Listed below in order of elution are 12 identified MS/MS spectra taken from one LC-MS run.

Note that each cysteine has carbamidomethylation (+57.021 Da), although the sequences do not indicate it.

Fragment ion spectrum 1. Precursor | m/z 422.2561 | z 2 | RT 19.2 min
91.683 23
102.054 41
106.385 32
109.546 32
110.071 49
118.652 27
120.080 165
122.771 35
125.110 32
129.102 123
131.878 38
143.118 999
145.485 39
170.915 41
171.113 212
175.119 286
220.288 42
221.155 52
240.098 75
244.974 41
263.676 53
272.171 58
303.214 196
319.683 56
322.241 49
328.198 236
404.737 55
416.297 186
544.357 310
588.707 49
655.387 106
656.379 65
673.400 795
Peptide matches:
  GIEQIKR - 0.99
Calculated mass: 842.4974 Da
Share of listed intensity explained: 75%
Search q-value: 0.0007
Protein's organism: Flavobacterium johnsoniae
Marked peaks:
175.119,y1
303.214,y2
416.297,y3
544.357,y4
673.400,y5
171.113,b2
655.387,y5-H2O
656.379,y5-NH3
328.198,y5-H2O++
143.118,a2
102.054,E immonium

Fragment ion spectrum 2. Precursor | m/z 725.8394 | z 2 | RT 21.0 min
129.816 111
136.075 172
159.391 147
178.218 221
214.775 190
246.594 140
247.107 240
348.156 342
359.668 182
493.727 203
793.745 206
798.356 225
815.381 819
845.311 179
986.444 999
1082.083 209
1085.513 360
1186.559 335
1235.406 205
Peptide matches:
  YTTVGNPHNYER - 0.90
Calculated mass: 1449.6637 Da
Share of listed intensity explained: 67%
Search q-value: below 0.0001
Protein's organism: Flavobacterium johnsoniae
Marked peaks:
815.381,y6
986.444,y8
493.727,y8++
1085.513,y9
1186.559,y10
798.356,y6-NH3
247.107,b2-H2O
348.156,b3-H2O
136.075,Y immonium

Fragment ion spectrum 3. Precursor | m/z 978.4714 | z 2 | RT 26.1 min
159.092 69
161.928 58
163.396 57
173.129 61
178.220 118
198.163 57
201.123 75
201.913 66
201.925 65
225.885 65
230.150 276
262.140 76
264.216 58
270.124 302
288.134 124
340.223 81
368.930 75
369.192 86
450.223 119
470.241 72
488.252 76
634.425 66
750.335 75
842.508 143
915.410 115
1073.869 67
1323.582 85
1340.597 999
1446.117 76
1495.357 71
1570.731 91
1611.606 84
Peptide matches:
  WTVTKPDNVSSQYSTDK - 0.90
Calculated mass: 1954.9272 Da
Share of listed intensity explained: 65%
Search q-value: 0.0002
Protein's organism: Flavobacterium johnsoniae
Marked peaks:
262.140,y2
450.223,y4
915.410,y8
1340.597,y12
288.134,b2
488.252,b4
1323.582,y12-NH3
270.124,b2-H2O
369.192,b3-H2O
470.241,b4-H2O
173.129,int TV-CO
201.123,int TV
230.150,int TK
159.092,W immonium

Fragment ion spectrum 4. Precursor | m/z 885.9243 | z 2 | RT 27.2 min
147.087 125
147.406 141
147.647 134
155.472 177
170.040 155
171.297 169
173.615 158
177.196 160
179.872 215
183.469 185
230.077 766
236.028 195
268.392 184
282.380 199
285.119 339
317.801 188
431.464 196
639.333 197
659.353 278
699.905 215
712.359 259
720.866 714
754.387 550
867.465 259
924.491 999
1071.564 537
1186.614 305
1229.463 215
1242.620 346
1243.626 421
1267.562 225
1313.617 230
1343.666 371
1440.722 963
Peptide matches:
  DNTPTGNFGISYNSRK - 0.99
Calculated mass: 1769.8333 Da
Share of listed intensity explained: 60%
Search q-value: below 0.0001
Protein's organism: Flavobacterium johnsoniae
Marked peaks:
754.387,y6
867.465,y7
924.491,y8
1071.564,y9
1242.620,y11
1343.666,y12
1440.722,y13
720.866,y13++
230.077,b2
1267.562,b12
712.359,y13-NH3++
1243.626,y11 isotope

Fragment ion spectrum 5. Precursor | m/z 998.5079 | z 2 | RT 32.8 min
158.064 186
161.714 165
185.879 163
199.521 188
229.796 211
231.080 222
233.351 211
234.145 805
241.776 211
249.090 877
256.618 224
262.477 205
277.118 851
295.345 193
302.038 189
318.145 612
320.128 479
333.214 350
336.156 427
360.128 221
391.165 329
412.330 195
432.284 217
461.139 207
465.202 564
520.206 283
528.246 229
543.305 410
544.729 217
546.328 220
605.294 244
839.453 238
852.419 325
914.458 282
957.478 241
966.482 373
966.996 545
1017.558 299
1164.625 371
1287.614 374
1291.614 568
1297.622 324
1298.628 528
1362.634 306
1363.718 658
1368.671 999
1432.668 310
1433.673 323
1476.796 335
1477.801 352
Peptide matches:
  M(ox)TAAEIAQFKEDVNVVSK - 0.99
Calculated mass: 1994.9983 Da
Share of listed intensity explained: 38%
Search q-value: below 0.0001
Protein's organism: Flavobacterium johnsoniae
Marked peaks:
234.145,y2
333.214,y3
432.284,y4
546.328,y5
1017.558,y9
1164.625,y10
1363.718,y12
1476.796,y13
249.090,b2
320.128,b3
391.165,b4
520.206,b5
231.080,b2-H2O
1287.614,b12-CH4SO
1432.668,b13-H2O
1433.673,b13-NH3
1477.801,y13 isotope

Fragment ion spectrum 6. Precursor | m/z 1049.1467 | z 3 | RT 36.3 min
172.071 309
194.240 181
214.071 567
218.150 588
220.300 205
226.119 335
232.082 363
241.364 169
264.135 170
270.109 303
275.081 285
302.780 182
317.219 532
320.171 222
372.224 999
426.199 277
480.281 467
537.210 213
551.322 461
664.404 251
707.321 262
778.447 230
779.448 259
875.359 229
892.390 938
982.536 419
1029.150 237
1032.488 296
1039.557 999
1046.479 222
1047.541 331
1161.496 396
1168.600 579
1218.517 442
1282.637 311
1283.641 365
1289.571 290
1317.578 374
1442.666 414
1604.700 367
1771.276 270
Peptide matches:
  NGGGDTAYRPGDGVGTEVCNEGGFNLAYVAK - 0.99
Calculated mass: 3144.4207 Da
Share of listed intensity explained: 65%
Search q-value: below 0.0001
Protein's organism: Flavobacterium johnsoniae
Marked peaks:
218.150,y2
317.219,y3
480.281,y4
551.322,y5
664.404,y6
778.447,y7
982.536,y9
1039.557,y10
1168.600,y11
1282.637,y12
1442.666,y13
172.071,b2
892.390,b9
1046.479,b11
1161.496,b12
1218.517,b13
1317.578,b14
1604.700,b17
875.359,b9-NH3
270.109,int PGD
275.081,int CN
320.171,int YR
426.199,int PGDGV
1283.641,y12 isotope

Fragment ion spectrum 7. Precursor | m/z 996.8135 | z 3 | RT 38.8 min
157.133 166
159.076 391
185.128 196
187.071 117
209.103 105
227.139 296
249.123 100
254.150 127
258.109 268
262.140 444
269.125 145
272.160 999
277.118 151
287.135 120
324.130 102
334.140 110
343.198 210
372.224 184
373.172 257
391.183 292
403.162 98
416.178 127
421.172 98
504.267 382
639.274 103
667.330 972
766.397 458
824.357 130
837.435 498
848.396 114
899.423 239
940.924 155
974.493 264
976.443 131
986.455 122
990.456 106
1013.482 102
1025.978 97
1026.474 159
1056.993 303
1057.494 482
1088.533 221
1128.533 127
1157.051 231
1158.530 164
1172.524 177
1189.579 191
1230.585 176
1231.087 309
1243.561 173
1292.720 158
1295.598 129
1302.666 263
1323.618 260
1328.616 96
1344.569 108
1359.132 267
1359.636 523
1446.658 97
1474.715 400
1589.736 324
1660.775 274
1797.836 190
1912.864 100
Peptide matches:
  SAIAGEFSISLDHADGDLTNHAVYLEDK - 0.99
Calculated mass: 2987.4149 Da
Share of listed intensity explained: 78%
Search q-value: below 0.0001
Protein's organism: Flavobacterium johnsoniae
Marked peaks:
262.140,y2
391.183,y3
504.267,y4
667.330,y5
766.397,y6
837.435,y7
974.493,y8
1088.533,y9
1189.579,y10
1302.666,y11
1474.715,y13
1589.736,y14
1660.775,y15
1797.836,y16
899.423,y16++
1912.864,y17
1013.482,y18++
1056.993,y19++
1157.051,y21++
1230.585,y22++
1323.618,y24++
1359.132,y25++
159.076,b2
272.160,b3
343.198,b4
373.172,y3-H2O
254.150,b3-H2O
157.133,int AI-CO
185.128,int AI
187.071,int GE
209.103,int HA
249.123,int EF-CO
258.109,int AGE
277.118,int EF
324.130,int DHA
334.140,int GEF
421.172,int GEFS
1057.494,y19++ isotope
1231.087,y22++ isotope
1359.636,y25++ isotope

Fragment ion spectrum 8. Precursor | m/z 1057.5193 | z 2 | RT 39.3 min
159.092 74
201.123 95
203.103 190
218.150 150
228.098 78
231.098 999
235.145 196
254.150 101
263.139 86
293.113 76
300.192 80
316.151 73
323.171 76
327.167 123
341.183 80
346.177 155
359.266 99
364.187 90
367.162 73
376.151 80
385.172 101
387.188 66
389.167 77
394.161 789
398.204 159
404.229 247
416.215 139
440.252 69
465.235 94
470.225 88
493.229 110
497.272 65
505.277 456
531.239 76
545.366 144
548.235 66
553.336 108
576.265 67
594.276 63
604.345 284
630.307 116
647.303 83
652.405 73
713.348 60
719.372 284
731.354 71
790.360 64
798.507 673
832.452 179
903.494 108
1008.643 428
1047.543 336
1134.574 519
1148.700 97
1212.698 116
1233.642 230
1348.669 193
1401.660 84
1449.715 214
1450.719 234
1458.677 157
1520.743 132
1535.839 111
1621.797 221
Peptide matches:
  TEYVTATDVSGSAIDVTWAK - 0.99
Calculated mass: 2113.0215 Da
Share of listed intensity explained: 66%
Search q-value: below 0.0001
Protein's organism: Flavobacterium johnsoniae
Marked peaks:
218.150,y2
404.229,y3
505.277,y4
604.345,y5
719.372,y6
832.452,y7
903.494,y8
1047.543,y10
1134.574,y11
1233.642,y12
1348.669,y13
1449.715,y14
1520.743,y15
1621.797,y16
231.098,b2
394.161,b3
493.229,b4
594.276,b5
201.123,y2-NH3
376.151,b3-H2O
576.265,b5-H2O
647.303,b6-H2O
203.103,a2
465.235,a4
235.145,int YV-CO
263.139,int YV
293.113,int EY
316.151,int TDV
346.177,int YVT-H2O
364.187,int YVT
387.188,int ATDV
389.167,int TATD
159.092,W immonium
1450.719,y14 isotope
Further peaks fit a co-eluting peptide: AVSGTVSDNAGM(ox)PLPGVSVLVK/2 at m/z 1057.56, with y3 359.266, b5 416.215, y5 545.366, y8 798.507, y10 1008.643, y12 1212.698

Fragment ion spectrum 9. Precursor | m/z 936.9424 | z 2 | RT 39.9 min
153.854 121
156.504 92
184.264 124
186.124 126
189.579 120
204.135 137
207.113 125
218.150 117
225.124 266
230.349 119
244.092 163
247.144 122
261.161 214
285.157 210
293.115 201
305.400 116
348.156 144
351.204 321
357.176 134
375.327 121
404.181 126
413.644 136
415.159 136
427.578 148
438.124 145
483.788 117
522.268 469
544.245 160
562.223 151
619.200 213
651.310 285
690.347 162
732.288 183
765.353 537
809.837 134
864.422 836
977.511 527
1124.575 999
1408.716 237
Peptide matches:
  GDYENGIFIVNEGNFGK - 0.99
Calculated mass: 1871.8690 Da
Share of listed intensity explained: 66%
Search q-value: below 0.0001
Protein's organism: Flavobacterium johnsoniae
Marked peaks:
204.135,y2
351.204,y3
522.268,y5
651.310,y6
765.353,y7
864.422,y8
977.511,y9
1124.575,y10
1408.716,y13
186.124,y2-H2O
619.200,b6-NH3
732.288,b7-NH3
244.092,int EN
261.161,int IF
285.157,int NGI
293.115,int YE
415.159,int NEGN

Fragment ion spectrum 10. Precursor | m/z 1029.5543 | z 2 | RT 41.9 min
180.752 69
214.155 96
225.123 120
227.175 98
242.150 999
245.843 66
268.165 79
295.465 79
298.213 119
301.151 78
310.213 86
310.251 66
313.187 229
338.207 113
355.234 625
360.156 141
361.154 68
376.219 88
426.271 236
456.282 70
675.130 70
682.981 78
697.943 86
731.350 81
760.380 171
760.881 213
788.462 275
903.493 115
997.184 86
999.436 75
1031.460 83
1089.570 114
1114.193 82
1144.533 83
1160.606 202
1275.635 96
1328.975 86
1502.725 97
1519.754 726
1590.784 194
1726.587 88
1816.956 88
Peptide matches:
  LQLLAPFDAWDGKNITGAK - 0.99
Calculated mass: 2057.0946 Da
Share of listed intensity explained: 75%
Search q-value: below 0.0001
Protein's organism: Flavobacterium johnsoniae
Marked peaks:
376.219,y4
788.462,y8
903.493,y9
1089.570,y10
1160.606,y11
1275.635,y12
1519.754,y14
760.380,y14++
1590.784,y15
1816.956,y17
242.150,b2
355.234,b3
1502.725,y14-NH3
225.123,b2-NH3
338.207,b3-NH3
214.155,a2
227.175,int LL
298.213,int LLA
301.151,int DGK
360.156,int PFD
426.271,int QLLA
760.881,y14++ isotope

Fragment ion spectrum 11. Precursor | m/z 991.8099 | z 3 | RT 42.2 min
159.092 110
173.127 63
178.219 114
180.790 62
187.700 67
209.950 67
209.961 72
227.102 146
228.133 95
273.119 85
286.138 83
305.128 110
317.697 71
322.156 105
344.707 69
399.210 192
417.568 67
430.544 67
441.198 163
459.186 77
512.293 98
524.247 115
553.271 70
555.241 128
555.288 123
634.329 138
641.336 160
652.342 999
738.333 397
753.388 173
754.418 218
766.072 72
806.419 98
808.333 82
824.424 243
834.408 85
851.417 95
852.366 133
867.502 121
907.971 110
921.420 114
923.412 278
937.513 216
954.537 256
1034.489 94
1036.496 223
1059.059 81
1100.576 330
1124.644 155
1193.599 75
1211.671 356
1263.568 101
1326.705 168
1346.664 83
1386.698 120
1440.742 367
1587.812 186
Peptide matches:
  WYSNAADLINDPEVDAVYIATPPSSHK - 0.90
Calculated mass: 2972.4192 Da
Share of listed intensity explained: 37%
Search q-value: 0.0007
Protein's organism: Flavobacterium johnsoniae
Marked peaks:
555.288,y5
652.342,y6
753.388,y7
824.424,y8
937.513,y9
1100.576,y10
808.333,b7
921.420,b8
1034.489,b9
1263.568,b11
634.329,y6-H2O
806.419,y8-H2O
322.156,a2
273.119,int SNA
286.138,int VDA
441.198,int DPEV
159.092,W immonium

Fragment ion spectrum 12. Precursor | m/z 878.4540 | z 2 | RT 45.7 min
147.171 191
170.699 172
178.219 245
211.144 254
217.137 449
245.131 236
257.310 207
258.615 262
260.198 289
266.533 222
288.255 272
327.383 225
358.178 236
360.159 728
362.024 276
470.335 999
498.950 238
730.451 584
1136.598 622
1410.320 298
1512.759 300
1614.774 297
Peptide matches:
  MIDFIYQDPYPILK - 0.90
Calculated mass: 1754.8953 Da
Share of listed intensity explained: 58%
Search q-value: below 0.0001
Protein's organism: Flavobacterium johnsoniae
Marked peaks:
260.198,y2
470.335,y4
730.451,y6
1136.598,y9
245.131,b2
360.159,b3
217.137,a2
211.144,int PI
358.178,int PYP

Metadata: The biological material was derived from Flavobacterium johnsoniae UW101. Sample details: strain: UW101; extract: SDS-PAGE gel bands, trypsin digest. Proteolysis: trypsin. The instrument was Orbitrap Fusion Lumos.